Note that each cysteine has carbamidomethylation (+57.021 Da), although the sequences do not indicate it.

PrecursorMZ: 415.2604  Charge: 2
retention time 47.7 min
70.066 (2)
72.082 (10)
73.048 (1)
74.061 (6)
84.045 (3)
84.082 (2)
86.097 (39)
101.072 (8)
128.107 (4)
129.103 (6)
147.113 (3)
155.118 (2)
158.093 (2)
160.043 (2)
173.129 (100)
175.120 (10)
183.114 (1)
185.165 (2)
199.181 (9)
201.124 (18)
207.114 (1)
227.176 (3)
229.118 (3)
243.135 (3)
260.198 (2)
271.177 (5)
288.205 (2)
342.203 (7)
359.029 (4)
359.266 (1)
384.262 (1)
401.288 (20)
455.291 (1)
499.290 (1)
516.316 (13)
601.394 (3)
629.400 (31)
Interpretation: SLLDLIR (leaning) / TVLDILR (doubtful)
Neutral mass: 828.506 Da
Marked peaks, taking the likeliest candidate: a(2) 173.129, imm L/I 86.097, y(5) 629.400, y(3) 401.288, b(2) 201.124, y(4) 516.316, y(1) 175.120, int LL-CO 199.181, int LLD 342.203, y(2)-NH3 271.177, int LL 227.176, int LD 229.118, y(2) 288.205, y(1)-NH3 158.093, b(2)-H2O 183.114, y(3)-NH3 384.262, int LLDL 455.291, y(4)-NH3 499.290

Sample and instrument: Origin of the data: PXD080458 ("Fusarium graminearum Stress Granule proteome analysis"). Source organism: Fusarium graminearum. The sample: extract: stress granule-enriched fraction. The peptides come from proteins digested with trypsin. The experiment used Q Exactive as its mass spectrometer.